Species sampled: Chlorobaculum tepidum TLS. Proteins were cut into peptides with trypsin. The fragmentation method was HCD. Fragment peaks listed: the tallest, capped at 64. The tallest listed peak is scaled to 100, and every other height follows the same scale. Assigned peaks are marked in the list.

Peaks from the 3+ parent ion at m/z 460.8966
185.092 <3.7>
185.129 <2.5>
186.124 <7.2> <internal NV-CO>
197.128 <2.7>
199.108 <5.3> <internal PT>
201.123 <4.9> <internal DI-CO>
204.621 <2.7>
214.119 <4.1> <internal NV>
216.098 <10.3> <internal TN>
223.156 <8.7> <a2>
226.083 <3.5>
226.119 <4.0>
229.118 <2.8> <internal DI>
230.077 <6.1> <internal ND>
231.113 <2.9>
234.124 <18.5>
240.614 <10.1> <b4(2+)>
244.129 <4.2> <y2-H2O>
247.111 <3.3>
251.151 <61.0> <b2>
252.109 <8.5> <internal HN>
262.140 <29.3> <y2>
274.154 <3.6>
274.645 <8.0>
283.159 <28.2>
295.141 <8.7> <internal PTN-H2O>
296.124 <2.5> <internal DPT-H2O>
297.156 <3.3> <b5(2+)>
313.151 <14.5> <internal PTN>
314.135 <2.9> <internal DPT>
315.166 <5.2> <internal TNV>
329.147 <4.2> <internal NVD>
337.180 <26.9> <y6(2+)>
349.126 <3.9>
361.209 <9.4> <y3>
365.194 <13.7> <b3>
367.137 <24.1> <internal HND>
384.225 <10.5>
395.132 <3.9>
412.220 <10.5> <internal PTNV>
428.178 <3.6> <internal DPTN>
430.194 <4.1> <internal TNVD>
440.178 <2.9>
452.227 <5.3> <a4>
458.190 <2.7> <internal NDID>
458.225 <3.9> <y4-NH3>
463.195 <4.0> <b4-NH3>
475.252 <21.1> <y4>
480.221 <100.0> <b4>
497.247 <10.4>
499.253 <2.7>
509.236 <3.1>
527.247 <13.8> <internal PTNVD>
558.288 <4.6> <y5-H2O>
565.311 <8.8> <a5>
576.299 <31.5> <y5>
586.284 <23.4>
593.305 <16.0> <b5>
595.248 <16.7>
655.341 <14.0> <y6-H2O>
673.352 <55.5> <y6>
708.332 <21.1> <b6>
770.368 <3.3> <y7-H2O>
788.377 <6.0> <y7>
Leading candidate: IHNDIDPTNVDK
Posterior probability: 99%
Next best: -
Modified residues: none; Monoisotopic mass: 1379.6681 Da; Mass error: -0.1 ppm; Share of listed intensity explained: 79%; Cleavages seen: 9 of 11; From protein: Acetolactate synthase (ilvB, Q8KER5); Position in protein: 303-314; Taxon: Chlorobaculum tepidum; Precursor neutral mass: 1379.668 Da; Order not shown by the fragments: I1-H2, D11-K12